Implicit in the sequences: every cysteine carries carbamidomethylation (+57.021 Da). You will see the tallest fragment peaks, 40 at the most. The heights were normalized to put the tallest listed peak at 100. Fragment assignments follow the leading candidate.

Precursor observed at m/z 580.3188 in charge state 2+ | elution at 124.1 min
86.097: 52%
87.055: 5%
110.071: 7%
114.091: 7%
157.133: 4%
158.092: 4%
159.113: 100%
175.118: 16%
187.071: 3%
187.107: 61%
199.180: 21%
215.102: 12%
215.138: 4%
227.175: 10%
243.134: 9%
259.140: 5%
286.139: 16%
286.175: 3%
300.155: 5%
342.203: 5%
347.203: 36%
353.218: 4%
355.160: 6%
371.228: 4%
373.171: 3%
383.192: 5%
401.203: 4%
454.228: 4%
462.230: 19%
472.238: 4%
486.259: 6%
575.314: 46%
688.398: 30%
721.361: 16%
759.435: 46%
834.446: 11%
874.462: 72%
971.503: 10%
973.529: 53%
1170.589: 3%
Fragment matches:
- 175.118: y1 +R
- 347.203: y3 +AT
- 462.230: y4 +D
- 575.314: y5 +L
- 688.398: y6 +I
- 759.435: y7 +A
- 874.462: y8 +D
- 973.529: y9 +V
- 187.107: b2 +SV
- 286.175: b3 +V
- 401.203: b4 +D
- 472.238: b5 +A
- 158.092: y1-NH3
- 259.140: y2-NH3
- 383.192: b4-H2O
- 454.228: b5-H2O
- 159.113: a2
- 187.071: DA internal
- 199.180: IL-CO internal
- 215.102: VD internal
- 227.175: IL internal
- 286.139: VDA internal
- 300.155: DAI internal
- 342.203: ILD internal
- 86.097: imm. L/I
Assignment: SVVDAILDATR
Confidence: near certain
Modifications: none
Theoretical neutral mass: 1158.6245 Da
Precursor error: -1.2 ppm
Matched intensity: 86%
Cleavages seen: 8 of 10
From protein: CANX (MEDL_52461, A0A8S3U3S3)
Location: 434-444
Neutral mass: 1158.623 Da

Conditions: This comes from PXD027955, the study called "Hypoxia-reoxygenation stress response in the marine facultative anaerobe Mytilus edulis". Source organism: Mytilus edulis. Conditions of this sample: material: digestive gland mitochondria; extract: phosphoprotein enrichment; treatment: normoxic control. Cleavage enzyme: trypsin. Measurements were performed with Q Exactive as the instrument.